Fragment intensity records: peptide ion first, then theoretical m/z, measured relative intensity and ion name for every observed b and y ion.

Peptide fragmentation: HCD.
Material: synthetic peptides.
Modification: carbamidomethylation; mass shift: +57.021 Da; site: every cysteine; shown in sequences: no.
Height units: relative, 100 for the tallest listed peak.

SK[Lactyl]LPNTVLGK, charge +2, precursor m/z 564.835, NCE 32
147.113 [27] <y1>
204.134 [14] <y2>
288.155 [100] <b2>
317.218 [13] <y3>
364.719 [10] <y7^2+>
401.239 [27] <b3>
416.287 [5] <y4>
421.261 [4] <y8^2+>
517.334 [4] <y5>
521.319 [2] <y9^2+>
631.377 [5] <y6>
713.383 [1] <b6>
728.430 [78] <y7>
812.451 [1] <b7>
841.514 [43] <y8>
925.535 [1] <b8>
1041.630 [2] <y9>

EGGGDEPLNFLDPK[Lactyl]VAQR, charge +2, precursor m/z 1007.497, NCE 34
175.119 [11] <y1>
303.178 [4] <y2>
374.215 [15] <y3>
416.141 [4] <b5>
473.283 [5] <y4>
545.184 [3] <b6>
755.321 [2] <b8>
770.452 [100] <y6>
885.479 [18] <y7>
998.563 [14] <y8>
1145.631 [14] <y9>
1259.674 [14] <y10>
1372.758 [3] <y11>
1469.811 [17] <y12>

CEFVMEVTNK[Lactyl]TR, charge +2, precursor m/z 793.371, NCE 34
175.119 [100] <y1>
276.167 [4] <y2>
590.326 [8] <y4>
691.373 [22] <y5>
790.442 [18] <y6>
919.484 [24] <y7>
1050.525 [41] <y8>
1149.593 [14] <y9>
1296.662 [8] <y10>

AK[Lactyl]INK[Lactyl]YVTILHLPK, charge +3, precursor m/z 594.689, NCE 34
147.113 [10] <y1>
244.166 [67] <y2>
247.658 [3] <y4^2+>
272.160 [100] <b2>
304.200 [3] <y5^2+>
350.205 [37] <b5^2+>
357.250 [25] <y3>
360.742 [3] <y6^2+>
385.245 [26] <b3>
411.266 [11] <y7^2+>
431.737 [2] <b6^2+>
460.800 [3] <y8^2+>
481.271 [1] <b7^2+>
494.309 [26] <y4>
499.287 [17] <b4>
531.795 [2] <b8^2+>
542.332 [1] <y9^2+>
607.393 [38] <y5>
642.390 [9] <y10^2+>
699.404 [87] <b5>
699.411 [87] <y11^2+>
713.409 [2] <b11^2+>
720.477 [23] <y6>
755.953 [10] <y12^2+>
821.524 [92] <y7>
856.011 [3] <y13^2+>
862.467 [21] <b6>
920.593 [49] <y8>
961.535 [2] <b7>
1062.583 [2] <b8>
1083.656 [34] <y9>
1283.772 [7] <y10>
1397.815 [3] <y11>